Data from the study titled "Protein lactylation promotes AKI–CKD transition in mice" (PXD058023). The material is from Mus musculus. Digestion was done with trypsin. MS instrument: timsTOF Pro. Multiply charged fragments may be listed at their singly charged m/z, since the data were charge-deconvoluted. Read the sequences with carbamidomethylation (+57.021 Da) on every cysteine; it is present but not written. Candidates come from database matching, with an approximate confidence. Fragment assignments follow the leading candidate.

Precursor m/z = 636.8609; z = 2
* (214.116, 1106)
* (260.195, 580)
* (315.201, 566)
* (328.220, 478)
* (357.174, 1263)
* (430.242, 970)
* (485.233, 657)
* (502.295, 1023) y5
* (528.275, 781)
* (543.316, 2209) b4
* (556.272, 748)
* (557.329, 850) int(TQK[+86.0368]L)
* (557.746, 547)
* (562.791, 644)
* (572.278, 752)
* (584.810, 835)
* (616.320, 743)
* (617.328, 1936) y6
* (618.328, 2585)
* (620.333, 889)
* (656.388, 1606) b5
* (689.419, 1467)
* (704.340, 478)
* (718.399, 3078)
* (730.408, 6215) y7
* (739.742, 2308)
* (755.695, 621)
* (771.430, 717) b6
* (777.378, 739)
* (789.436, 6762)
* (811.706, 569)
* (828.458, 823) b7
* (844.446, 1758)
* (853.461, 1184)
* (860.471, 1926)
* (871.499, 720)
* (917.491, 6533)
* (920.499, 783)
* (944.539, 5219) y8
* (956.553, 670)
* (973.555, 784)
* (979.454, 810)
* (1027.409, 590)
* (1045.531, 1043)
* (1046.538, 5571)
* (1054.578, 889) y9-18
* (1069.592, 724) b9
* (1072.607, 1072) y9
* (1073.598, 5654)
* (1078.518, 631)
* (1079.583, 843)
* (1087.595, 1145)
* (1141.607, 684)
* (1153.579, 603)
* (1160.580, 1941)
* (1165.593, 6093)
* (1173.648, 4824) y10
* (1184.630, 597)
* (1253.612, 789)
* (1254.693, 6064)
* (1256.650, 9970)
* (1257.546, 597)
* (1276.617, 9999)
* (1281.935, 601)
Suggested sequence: VTQK[+86.0368]LDGLQGK (0.90)
Modified residues: hydroxyisobutyrylation on K4
Chemical formula: C55H97N15O19
Error: -1.0 ppm
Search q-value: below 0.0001
Organism: Mus musculus
Neutral mass: 1271.707 Da